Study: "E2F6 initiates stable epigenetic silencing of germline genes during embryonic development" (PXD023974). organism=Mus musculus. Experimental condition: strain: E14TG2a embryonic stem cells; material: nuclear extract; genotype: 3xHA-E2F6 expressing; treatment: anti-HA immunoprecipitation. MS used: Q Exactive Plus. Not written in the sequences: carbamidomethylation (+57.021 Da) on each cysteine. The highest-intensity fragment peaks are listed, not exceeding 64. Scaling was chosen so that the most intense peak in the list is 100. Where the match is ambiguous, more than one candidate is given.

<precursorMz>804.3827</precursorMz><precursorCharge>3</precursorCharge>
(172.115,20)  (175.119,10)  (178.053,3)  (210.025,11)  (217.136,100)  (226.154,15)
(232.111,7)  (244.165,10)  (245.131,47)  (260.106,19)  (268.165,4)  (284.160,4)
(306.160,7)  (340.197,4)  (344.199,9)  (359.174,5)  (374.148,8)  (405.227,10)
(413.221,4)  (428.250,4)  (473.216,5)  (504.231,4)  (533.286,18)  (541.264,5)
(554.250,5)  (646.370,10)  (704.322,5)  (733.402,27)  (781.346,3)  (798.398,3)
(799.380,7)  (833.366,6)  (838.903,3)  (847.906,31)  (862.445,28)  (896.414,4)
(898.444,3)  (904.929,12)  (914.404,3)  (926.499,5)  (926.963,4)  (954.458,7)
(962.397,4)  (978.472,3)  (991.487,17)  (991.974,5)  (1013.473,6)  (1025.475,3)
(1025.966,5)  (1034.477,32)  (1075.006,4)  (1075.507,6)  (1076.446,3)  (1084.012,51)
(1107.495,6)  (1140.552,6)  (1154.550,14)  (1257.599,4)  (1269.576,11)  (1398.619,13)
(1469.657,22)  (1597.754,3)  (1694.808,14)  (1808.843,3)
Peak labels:
175.119  y1 +R
306.160  y2 +M
405.227  y3 +V
533.286  y4 +Q
646.370  y5 +L
733.402  y6 +S
862.445  y7 +E
991.487  y8 +E
1154.550  y9 +Y
1269.576  y10 +D
1398.619  y11 +E
1469.657  y12 +A
1597.754  y13 +K
799.380  y13++
1694.808  y14 +P
847.906  y14++
1808.843  y15 +N
904.929  y15++
954.458  y16++ +V
1034.477  y17++ +C
1084.012  y18++ +V
1140.552  y19++ +I
245.131  b2 +MI
344.199  b3 +V
504.231  b4 +C
1257.599  b11
838.903  y14-H2O++
896.414  y15-NH3++
1025.475  y17-H2O++
1025.966  y17-NH3++
1075.006  y18-H2O++
1075.507  y18-NH3++
217.136  a2
226.154  int PK
232.111  int VC-CO
260.106  int VC
340.197  int NPK
359.174  int VCV
374.148  int CVN
428.250  int SLQV
473.216  int VCVN
541.264  int PKAED
704.322  int PKAEDY
Candidate: MIVCVNPKAEDYEESLQVMR, firm
Modifications: only the fixed ones
Monoisotopic mass: 2410.1331 Da
Cleavages seen: 19 of 19
Order not shown by the fragments: none